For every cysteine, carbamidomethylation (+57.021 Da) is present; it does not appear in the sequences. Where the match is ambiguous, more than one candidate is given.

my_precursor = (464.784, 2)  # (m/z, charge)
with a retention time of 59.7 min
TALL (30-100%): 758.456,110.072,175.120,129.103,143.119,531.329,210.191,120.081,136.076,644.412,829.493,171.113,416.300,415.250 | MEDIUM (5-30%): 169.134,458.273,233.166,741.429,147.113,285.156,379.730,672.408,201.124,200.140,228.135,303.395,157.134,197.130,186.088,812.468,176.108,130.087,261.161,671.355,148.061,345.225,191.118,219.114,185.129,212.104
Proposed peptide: VANLDRIK
Conf.: 0.99
Modifications: none
Formula: C40H73N13O12
Calculated mass: 927.5502 Da
Share of listed intensity explained: 52%
Bonds covered: 6 of 7
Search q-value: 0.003
Termini: one end was not made by the enzyme
Stretches of unproven order: R6-I7
Fragment annotation:
- y1-H2O, 129.103
- y1-NH3, 130.087
- a2, 143.119
- y1, 147.113
- b2, 171.113
- internal AN, 186.088
- internal NL-CO, 200.140
- internal NL, 228.135
- b3, 285.156
- y6²⁺, 379.730
- y7²⁺, 415.250
- y3, 416.300
- y4, 531.329
- y5, 644.412
- y6-NH3, 741.429
- y6, 758.456
- y7-NH3, 812.468
- y7, 829.493

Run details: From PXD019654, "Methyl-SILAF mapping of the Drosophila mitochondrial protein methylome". The material is from Drosophila melanogaster. Digest: trypsin. Fragmented using HCD.